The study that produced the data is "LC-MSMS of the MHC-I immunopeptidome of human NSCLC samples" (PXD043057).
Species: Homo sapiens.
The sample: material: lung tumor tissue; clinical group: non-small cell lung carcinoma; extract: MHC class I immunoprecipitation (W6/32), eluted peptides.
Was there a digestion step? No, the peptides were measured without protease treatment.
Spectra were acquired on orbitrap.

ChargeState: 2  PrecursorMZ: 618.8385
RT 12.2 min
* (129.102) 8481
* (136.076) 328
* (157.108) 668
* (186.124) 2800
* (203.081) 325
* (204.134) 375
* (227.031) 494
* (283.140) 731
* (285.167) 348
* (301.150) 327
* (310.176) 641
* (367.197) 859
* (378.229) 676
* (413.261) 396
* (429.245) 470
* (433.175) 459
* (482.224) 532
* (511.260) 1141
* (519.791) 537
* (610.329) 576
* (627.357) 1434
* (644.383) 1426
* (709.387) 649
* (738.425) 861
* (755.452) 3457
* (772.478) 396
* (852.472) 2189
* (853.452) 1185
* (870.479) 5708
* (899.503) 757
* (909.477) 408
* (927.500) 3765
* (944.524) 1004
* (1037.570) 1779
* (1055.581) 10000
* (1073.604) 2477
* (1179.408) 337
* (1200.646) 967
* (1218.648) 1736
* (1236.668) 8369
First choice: RQKDVKDGKY
Confidence: 0.99
Chemical formula: C53H89N17O17; Cleavages seen: 7 of 9; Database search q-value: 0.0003; Protein: Small ribosomal subunit protein uS13 (RPS18, P62269); Taxon: Homo sapiens
Assigned peaks: 310.176 [y2] | 367.197 [y3] | 482.224 [y4] | 709.387 [y6] | 285.167 [b2] | 413.261 [b3] | 627.357 [b5] | 755.452 [b6] | 378.229 [b6^2] | 870.479 [b7] | 927.500 [b8] | 511.260 [b4-NH3] | 738.425 [b6-NH3] | 852.472 [b7-H2O] | 853.452 [b7-NH3] | 519.791 [b9-NH3^2] | 899.503 [a8] | 1236.668 [p] | 186.124 [GK internal] | 301.150 [KDG internal] | 429.245 [KDGK internal] | 136.076 [imm. Y]